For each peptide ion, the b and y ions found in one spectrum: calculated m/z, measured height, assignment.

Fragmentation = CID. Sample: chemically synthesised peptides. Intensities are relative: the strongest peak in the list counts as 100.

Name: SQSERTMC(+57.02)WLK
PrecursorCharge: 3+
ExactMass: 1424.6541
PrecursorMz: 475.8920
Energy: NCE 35
moz: [216.098, 410.685, 497.752, 562.273, 605.789, 606.307, 669.818]
abundance: [16, 1, 2, 14, 100, 92, 3]
assignment: ["b2", "b7(2+)", "y7(2+)", "y8(2+)", "y9(2+)", "y4", "y10(2+)"]

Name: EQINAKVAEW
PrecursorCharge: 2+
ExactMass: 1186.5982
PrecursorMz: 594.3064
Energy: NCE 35
moz: [205.097, 258.108, 316.674, 334.140, 371.193, 405.177, 427.740, 465.756, 485.235, 492.261, 504.245, 529.785, 556.273, 632.340, 684.367, 703.377, 783.436, 817.420, 854.473, 930.504, 983.516]
abundance: [100, 13, 6, 30, 8, 17, 3, 13, 8, 86, 27, 8, 11, 79, 5, 38, 11, 76, 22, 40, 90]
assignment: ["y1", "b2", "y5(2+)", "y2", "b3", "y3", "b8(2+)", "y8(2+)", "b4", "b9(2+)", "y4", "y9(2+)", "b5", "y5", "b6", "y6", "b7", "y7", "b8", "y8", "b9"]

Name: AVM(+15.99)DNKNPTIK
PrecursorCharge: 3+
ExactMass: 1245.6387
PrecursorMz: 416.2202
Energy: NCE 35
moz: [130.602, 147.113, 171.113, 229.652, 260.197, 286.674, 318.148, 338.160, 350.721, 361.245, 395.182, 407.743, 433.175, 458.297, 465.256, 494.232, 538.774, 547.218, 550.774, 572.340, 588.308, 675.313, 789.356]
abundance: [1, 2, 11, 8, 2, 3, 4, 5, 3, 2, 18, 31, 7, 23, 13, 3, 100, 1, 4, 5, 8, 7, 2]
assignment: ["y2(2+)", "y1", "b2", "y4(2+)", "y2", "y5(2+)", "b3", "b6(2+)", "y6(2+)", "y3", "b7(2+)", "y7(2+)", "b4", "y4", "y8(2+)", "b9(2+)", "y9(2+)", "b5", "b10(2+)", "y5", "y10(2+)", "b6", "b7"]